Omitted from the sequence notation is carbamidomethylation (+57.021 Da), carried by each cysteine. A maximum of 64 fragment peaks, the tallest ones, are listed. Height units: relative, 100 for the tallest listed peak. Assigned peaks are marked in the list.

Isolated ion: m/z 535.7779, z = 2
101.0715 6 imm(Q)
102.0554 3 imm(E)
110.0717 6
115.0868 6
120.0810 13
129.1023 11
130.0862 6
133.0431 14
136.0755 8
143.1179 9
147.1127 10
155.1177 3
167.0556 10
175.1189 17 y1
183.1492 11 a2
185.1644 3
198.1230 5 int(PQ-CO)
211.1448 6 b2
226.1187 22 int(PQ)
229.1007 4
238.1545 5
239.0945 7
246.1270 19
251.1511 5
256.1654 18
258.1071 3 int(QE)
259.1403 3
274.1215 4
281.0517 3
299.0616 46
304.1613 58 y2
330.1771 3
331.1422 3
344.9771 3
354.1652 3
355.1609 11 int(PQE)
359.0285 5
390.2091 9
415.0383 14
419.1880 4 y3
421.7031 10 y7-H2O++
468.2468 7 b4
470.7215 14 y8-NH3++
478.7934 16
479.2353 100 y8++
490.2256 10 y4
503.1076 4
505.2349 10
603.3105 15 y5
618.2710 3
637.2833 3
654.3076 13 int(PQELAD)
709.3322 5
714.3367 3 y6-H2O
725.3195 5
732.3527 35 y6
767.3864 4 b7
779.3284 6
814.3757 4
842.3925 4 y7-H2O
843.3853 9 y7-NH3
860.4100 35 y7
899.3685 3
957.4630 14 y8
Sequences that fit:
1. IPQELADER (0.99)
Modified residues: none | Calculated monoisotopic mass: 1069.5404 Da | Precursor error: +0.8 ppm | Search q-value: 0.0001 | Order taken from the database: none

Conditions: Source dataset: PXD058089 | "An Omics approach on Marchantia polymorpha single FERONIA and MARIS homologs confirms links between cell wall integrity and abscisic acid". In terms of species, the sample is from Marchantia polymorpha. Experimental condition: run type: fraction series; material: thallus with rhizoids; pooled conditions: Tak-1, Tak-2, Mpfer-1, Mpmri-1; extract: strong cation exchange fractionation; fraction: SCX fraction 6. Digestion was done with trypsin. Instrument: Q Exactive Plus (fragmentation by HCD).